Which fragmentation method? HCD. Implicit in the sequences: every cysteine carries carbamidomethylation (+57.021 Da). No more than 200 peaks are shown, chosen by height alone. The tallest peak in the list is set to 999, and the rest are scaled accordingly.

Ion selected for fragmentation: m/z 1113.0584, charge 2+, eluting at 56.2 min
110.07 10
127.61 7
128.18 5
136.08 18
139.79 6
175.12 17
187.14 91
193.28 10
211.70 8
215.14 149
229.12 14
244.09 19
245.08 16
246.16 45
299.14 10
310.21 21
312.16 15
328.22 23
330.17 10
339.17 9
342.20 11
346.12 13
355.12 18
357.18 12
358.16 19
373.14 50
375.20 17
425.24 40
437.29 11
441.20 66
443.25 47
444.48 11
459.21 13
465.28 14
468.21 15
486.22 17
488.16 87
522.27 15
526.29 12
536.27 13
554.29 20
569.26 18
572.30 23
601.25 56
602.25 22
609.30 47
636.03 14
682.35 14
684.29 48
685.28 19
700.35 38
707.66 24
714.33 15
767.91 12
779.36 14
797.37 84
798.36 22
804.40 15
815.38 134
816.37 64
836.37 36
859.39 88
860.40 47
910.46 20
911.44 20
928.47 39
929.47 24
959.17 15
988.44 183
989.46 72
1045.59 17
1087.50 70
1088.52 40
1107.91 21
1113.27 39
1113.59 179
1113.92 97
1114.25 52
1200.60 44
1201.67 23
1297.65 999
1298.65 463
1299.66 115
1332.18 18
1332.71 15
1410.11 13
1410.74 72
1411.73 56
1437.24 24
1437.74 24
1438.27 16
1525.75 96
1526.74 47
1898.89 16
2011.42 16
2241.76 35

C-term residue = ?
Arginine, written R.

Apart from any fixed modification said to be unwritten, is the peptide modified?
No reportable modification.

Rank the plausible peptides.
TLIDEQDIPLVESYSFEAR (almost certain, 99%)

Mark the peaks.
175.12 y1, 246.16 y2, 375.20 y3, 522.27 y4, 609.30 y5, 859.39 y7, 988.44 y8, 1087.50 y9, 1200.60 y10, 1297.65 y11, 1410.74 y12, 1525.75 y13, 215.14 b2, 328.22 b3, 443.25 b4, 572.30 b5, 700.35 b6, 815.38 b7, 928.47 b8, 310.21 b3-H2O, 425.24 b4-H2O, 554.29 b5-H2O, 682.35 b6-H2O, 797.37 b7-H2O, 798.36 b7-NH3, 910.46 b8-H2O, 911.44 b8-NH3, 187.14 a2, 229.12 internal ID, 244.09 internal QD, 245.08 internal DE, 342.20 internal LID, 355.12 internal DEQ-H2O, 357.18 internal QDI, 358.16 internal IDE, 373.14 internal DEQ, 486.22 internal IDEQ, 488.16 internal DEQD, 526.29 internal PLVES, 136.08 Y immonium, 860.40 y7 isotope, 929.47 b8 isotope, 1088.52 y9 isotope, 1298.65 y11 isotope, 1299.66 y11 2nd isotope, 1411.73 y12 isotope, 1526.74 y13 isotope

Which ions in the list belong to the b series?
b2, b3, b4, b5, b6, b7 and b8.

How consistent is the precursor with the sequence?
Against the calculated m/z of 1113.0522, the error is +5.5 ppm.

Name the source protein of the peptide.
Zinc finger MYND domain-containing protein 19 (ZMYND19, Q96E35), residues 21 to 39.

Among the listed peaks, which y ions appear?
y1, y2, y3, y4, y5, y7, y8, y9, y10, y11, y12 and y13.